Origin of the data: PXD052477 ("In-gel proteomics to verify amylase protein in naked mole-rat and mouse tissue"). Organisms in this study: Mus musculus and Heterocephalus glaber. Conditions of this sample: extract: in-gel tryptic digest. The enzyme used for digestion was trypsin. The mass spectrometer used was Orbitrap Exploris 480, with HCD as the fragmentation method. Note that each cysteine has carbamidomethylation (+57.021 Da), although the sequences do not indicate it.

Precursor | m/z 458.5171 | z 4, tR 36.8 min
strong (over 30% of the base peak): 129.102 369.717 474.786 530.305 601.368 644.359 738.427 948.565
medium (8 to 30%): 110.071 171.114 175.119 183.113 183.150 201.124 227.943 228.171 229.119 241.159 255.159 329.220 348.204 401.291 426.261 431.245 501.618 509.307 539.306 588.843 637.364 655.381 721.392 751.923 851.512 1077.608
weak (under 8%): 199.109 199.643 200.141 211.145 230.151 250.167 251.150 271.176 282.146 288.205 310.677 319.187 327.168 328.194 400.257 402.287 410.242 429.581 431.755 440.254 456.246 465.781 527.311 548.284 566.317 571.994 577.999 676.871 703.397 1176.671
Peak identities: 110.071 (immonium H), 171.114 (internal-TP-CO), 175.119 (y(1)), 199.109 (internal-TP), 201.124 (internal-VE-CO), 211.145 (b(2)-NH3), 228.171 (b(2)), 229.119 (internal-VE), 230.151 (internal-KT), 251.150 (internal-LH), 255.159 (b(5)-H2O^2), 271.176 (y(2)-NH3), 288.205 (y(2)), 319.187 (b(6)-H2O^2), 327.168 (internal-PTQ), 328.194 (b(6)^2), 329.220 (b(3)), 348.204 (internal-PLH), 369.717 (y(6)^2), 401.291 (y(3)), 426.261 (y(7)^2), 465.781 (y(8)-H2O^2), 474.786 (y(8)^2), 501.618 (y(13)^3), 509.307 (b(5)-H2O), 530.305 (y(9)-H2O^2), 539.306 (y(9)^2), 548.284 (internal-PLHAE), 577.999 (y(15)^3), 588.843 (y(10)^2), 601.368 (y(5)), 637.364 (b(6)-H2O), 644.359 (y(11)-NH3^2), 655.381 (b(6)), 703.397 (y(12)^2), 738.427 (y(6)), 751.923 (y(13)^2), 851.512 (y(7)), 948.565 (y(8)), 1077.608 (y(9)), 1176.671 (y(10))
Matches:
1. VKTPTQVEPLHAEILR - 99%
Modified residues: none | Molecular formula: C82H139N23O24 | Error: +1.6 ppm